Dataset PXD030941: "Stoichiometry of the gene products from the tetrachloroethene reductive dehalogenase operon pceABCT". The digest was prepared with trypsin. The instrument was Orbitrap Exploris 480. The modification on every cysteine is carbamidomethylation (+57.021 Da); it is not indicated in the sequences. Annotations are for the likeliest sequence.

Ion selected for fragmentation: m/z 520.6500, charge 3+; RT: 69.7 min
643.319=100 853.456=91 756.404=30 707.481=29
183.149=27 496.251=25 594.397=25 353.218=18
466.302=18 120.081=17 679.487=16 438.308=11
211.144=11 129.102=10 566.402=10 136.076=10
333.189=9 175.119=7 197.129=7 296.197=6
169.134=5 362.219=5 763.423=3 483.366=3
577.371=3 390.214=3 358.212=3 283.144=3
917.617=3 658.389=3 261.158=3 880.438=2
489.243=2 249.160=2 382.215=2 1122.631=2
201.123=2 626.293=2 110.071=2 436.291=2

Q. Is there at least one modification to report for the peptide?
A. No, nothing to report.

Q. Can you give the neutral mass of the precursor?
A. From (m/z − 1.00728) × 3 we get 1558.928 Da.

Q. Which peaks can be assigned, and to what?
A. y_1 (175.119); y_3 (333.189); y_4 (496.251); y_5 (643.319); y_6 (756.404); y_7 (853.456); y_10 (1122.631); b_4 (438.308); b_6 (594.397); b_7 (707.481); b_9 (917.617); y_5-NH3 (626.293); b_4-NH3++ (211.144); b_6-NH3 (577.371); a_6 (566.402); a_7 (679.487); internal PV-CO (169.134); internal PV (197.129); internal IF (261.158); internal PVV (296.197); internal PVVG (353.218); internal PIF (358.212); internal PVVGI (466.302); imm. F (120.081); imm. Y (136.076)

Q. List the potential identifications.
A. KIPVVGIPIFYASR - high

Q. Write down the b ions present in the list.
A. b4, b6, b7 and b9.

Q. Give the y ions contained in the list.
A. y1, y3, y4, y5, y6, y7 and y10.

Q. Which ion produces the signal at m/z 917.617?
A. m/z 917.617 corresponds to b_9, i.e. the first 9 residues (KIPVVGIPI), charge 1+.

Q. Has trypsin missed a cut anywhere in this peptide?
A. 1 missed: after K1.